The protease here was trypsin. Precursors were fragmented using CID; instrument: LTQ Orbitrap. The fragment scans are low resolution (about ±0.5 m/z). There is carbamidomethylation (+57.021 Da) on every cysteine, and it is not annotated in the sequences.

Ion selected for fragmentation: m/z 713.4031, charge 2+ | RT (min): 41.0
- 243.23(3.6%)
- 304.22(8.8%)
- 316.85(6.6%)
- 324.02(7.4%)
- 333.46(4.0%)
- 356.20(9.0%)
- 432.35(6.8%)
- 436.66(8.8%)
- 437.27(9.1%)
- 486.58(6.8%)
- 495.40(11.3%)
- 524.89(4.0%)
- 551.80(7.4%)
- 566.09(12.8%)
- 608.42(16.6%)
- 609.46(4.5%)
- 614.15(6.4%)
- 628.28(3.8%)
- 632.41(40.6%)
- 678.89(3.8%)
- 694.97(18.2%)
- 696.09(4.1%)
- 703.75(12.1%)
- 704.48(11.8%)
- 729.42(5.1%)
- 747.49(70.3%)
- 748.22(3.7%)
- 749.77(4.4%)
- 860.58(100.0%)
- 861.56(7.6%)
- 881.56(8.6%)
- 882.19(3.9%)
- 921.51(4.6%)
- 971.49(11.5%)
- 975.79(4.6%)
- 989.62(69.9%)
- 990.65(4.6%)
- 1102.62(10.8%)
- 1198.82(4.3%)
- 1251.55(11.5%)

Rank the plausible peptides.
(pyro)-QVLLEIDSLKER
Conf.: 99%

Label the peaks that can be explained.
[(304.22, "y2"), (432.35, "y3"), (632.41, "y5"), (747.49, "y6"), (860.58, "y7"), (989.62, "y8"), (495.40, "y8++"), (1102.62, "y9"), (551.80, "y9++"), (608.42, "y10++"), (437.27, "b4"), (881.56, "b8"), (729.42, "y6-H2O"), (971.49, "y8-H2O"), (1198.82, "y10-NH3"), (704.48, "precursor-H2O++"), (861.56, "y7 isotope"), (990.65, "y8 isotope")]

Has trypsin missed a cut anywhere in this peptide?
The missed-cleavage count is 1, with no cut after K10.

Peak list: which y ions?
y2, y3, y5, y6, y7, y8, y9 and y10.

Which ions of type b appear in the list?
b4 and b8.